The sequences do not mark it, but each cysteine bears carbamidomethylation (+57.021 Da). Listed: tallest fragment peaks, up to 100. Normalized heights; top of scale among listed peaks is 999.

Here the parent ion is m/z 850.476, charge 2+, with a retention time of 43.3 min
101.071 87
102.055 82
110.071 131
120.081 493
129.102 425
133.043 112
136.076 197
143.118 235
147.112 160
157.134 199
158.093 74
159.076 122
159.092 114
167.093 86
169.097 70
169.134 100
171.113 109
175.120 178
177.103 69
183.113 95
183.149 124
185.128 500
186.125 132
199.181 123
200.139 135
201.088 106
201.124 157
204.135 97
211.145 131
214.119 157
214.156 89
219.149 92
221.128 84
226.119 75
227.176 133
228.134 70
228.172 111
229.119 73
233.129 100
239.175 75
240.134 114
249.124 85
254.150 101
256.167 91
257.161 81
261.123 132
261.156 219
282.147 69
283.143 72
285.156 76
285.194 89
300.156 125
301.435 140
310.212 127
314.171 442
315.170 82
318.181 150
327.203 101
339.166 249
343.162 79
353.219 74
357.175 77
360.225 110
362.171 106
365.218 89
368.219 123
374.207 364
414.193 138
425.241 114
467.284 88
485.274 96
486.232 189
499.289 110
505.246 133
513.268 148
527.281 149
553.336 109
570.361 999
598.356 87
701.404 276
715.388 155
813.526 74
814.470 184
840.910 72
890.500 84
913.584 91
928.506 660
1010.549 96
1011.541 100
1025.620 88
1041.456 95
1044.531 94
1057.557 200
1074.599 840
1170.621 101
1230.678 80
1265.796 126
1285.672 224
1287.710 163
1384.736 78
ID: IAEVGGVPYLMPLVNK
P(correct): 0.99
Formula: C79H130N18O21S; Backbone bonds with an ion: 11 of 15; Residues the ladder does not order: I1-A2, P8-L10, P12-L13
Marked peaks: y1 +K at 147.11, y2 +N at 261.16, y3 +V at 360.23, y5 +PL at 570.36, y6 +M at 701.40, y9 +PYL at 1074.60, y11 +GV at 1230.68, y12 +G at 1287.71, b2 +IA at 185.13, b3 +E at 314.17, b6 +VGG at 527.28, y1-H2O at 129.10, y5-NH3 at 553.34, a2 at 157.13, a6 at 499.29, int. VGG at 214.12, int. GVP at 254.15, int. AEV-H2O at 282.15, int. AEV at 300.16, int. PLV at 310.21, int. LVN at 327.20, int. EVGG at 343.16, int. AEVG at 357.18, int. PYL at 374.21, int. PYLM at 505.25, int. PYLMPL at 715.39, imm. E at 102.06, imm. Y at 136.08

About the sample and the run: The sample was sourced from Equus caballus. Sample details: material: embryo (conceptus). Digested with trypsin. Fragmentation was carried out by HCD, with Q Exactive HF as the instrument.